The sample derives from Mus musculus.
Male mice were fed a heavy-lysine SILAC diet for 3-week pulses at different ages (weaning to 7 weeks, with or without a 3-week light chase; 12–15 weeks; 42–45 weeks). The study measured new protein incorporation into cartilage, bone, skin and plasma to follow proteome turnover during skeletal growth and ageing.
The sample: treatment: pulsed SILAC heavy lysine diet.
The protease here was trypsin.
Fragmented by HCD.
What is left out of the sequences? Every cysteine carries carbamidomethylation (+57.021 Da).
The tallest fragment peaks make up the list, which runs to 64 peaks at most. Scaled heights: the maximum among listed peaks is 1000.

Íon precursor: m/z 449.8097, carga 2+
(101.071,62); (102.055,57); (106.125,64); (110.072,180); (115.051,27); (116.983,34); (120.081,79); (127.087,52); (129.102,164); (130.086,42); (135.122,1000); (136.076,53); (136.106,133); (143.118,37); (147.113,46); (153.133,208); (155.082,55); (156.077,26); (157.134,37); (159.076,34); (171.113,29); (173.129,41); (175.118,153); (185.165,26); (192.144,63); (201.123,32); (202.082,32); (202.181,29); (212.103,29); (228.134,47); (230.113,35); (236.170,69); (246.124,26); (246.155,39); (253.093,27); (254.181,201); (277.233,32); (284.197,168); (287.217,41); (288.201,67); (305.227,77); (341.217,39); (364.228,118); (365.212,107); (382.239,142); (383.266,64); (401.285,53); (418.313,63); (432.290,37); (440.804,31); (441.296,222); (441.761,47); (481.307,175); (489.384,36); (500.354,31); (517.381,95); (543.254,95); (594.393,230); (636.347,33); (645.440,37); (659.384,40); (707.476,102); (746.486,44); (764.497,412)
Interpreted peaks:
153.133 y1 +K[Label:13C(6)]
481.307 y4 +QSL
594.393 y5 +L
707.476 y6 +I
764.497 y7 +G
192.144 b2 +K[Label:13C(6)]G
305.227 b3 +I
418.313 b4 +L
746.486 b7 +QSL
135.122 y1-H2O
136.106 y1-NH3
175.118 b2-NH3
287.217 b3-H2O
288.201 b3-NH3
401.285 b4-NH3
277.233 a3
440.804 p-H2O^2
441.296 p-NH3^2
284.197 int. GIL
101.071 immonium Q
Best candidate: K[Label:13C(6)]GILQSLK[Label:13C(6)], very high
Molecular formula: C28[13C]12H75N11O11
Theoretical neutral mass: 897.6050 Da
Precursor error: -0.2 ppm
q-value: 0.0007
Protein match: Cytosolic carboxypeptidase 1 (Agtpbp1, Q641K1)
Location: 270-277
Species: Mus musculus
Observed mass: 897.605 Da
Order taken from the database: Q5-L7